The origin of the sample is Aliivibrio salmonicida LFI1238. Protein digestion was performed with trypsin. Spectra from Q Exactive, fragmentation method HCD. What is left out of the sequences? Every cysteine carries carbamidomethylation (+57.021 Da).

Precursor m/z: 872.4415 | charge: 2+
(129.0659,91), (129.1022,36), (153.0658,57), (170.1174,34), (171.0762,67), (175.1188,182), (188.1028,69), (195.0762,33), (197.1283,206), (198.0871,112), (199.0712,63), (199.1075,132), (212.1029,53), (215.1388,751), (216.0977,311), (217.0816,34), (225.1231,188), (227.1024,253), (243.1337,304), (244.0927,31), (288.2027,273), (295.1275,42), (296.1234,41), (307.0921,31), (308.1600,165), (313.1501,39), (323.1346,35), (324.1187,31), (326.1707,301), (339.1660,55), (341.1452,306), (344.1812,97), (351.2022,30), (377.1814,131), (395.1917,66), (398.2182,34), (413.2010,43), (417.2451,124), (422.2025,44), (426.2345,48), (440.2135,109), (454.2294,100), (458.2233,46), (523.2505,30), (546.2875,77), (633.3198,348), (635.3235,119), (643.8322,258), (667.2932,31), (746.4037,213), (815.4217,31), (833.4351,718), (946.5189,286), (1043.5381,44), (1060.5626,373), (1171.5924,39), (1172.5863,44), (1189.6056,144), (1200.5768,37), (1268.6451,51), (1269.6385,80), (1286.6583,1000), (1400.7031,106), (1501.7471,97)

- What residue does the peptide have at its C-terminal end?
  Arginine (R).

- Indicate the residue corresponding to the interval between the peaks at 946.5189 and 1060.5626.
  The separation is 114.0437, consistent with asparagine (N) at residue mass 114.0429.

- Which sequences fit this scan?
  EITNPENLSLSEELR
Estimated confidence: 0.99

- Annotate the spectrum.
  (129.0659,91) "unknown", (129.1022,36) "unknown", (153.0658,57) "unknown", (170.1174,34) "unknown", (171.0762,67) "unknown", (175.1188,182) "y1", (188.1028,69) "int(TN-CO)", (195.0762,33) "unknown", (197.1283,206) "unknown", (198.0871,112) "int(TN-H2O)", (199.0712,63) "int(SE-H2O)", (199.1075,132) "int(PE-CO)", (212.1029,53) "int(NP)", (215.1388,751) "a2", (216.0977,311) "int(TN)", (217.0816,34) "int(SE)", (225.1231,188) "b2-H2O", (227.1024,253) "int(PE)", (243.1337,304) "b2", (244.0927,31) "int(EN)", (288.2027,273) "y2", (295.1275,42) "unknown", (296.1234,41) "unknown", (307.0921,31) "unknown", (308.1600,165) "unknown", (313.1501,39) "int(TNP)", (323.1346,35) "int(NPE-H2O)", (324.1187,31) "unknown", (326.1707,301) "b3-H2O", (339.1660,55) "unknown", (341.1452,306) "int(NPE)", (344.1812,97) "b3", (351.2022,30) "unknown", (377.1814,131) "unknown", (395.1917,66) "unknown", (398.2182,34) "unknown", (413.2010,43) "unknown", (417.2451,124) "y3", (422.2025,44) "unknown", (426.2345,48) "int(ITNP)", (440.2135,109) "b4-H2O", (454.2294,100) "int(PENL)", (458.2233,46) "b4", (523.2505,30) "unknown", (546.2875,77) "y4", (633.3198,348) "y5", (635.3235,119) "y11-NH3^2", (643.8322,258) "y11^2", (667.2932,31) "b6-NH3", (746.4037,213) "y6", (815.4217,31) "y7-H2O", (833.4351,718) "y7", (946.5189,286) "y8", (1043.5381,44) "y9-NH3", (1060.5626,373) "y9", (1171.5924,39) "y10-H2O", (1172.5863,44) "y10-NH3", (1189.6056,144) "y10", (1200.5768,37) "unknown", (1268.6451,51) "y11-H2O", (1269.6385,80) "y11-NH3", (1286.6583,1000) "y11", (1400.7031,106) "y12", (1501.7471,97) "y13"